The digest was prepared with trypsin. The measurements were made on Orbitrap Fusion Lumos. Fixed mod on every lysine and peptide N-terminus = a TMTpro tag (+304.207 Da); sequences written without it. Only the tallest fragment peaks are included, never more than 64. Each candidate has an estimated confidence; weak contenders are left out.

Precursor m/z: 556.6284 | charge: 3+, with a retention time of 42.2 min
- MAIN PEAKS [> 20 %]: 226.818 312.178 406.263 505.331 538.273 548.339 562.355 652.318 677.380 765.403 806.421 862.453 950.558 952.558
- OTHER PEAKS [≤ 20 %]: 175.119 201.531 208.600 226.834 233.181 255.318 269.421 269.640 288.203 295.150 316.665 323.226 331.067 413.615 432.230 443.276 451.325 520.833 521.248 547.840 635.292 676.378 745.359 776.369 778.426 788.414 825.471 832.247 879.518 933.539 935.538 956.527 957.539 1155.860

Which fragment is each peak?
175.119 (y1); 312.178 (y2); 538.273 (y4); 269.640 (y4++); 652.318 (y5); 765.403 (y6); 862.453 (y7); 406.263 (b1); 505.331 (b2); 562.355 (b3); 677.380 (b4); 806.421 (b5); 295.150 (y2-NH3); 521.248 (y4-NH3); 635.292 (y5-NH3); 788.414 (b5-H2O); 778.426 (a5)

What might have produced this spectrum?
TVGDEPLNPEHR
Match probability: 0.99

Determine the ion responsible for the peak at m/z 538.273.
The ion at m/z 538.273 is y4, corresponding to the last 4 residues (PEHR), charge 1+.

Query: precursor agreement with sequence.
Error +2.1 ppm vs. calculated m/z 556.6273.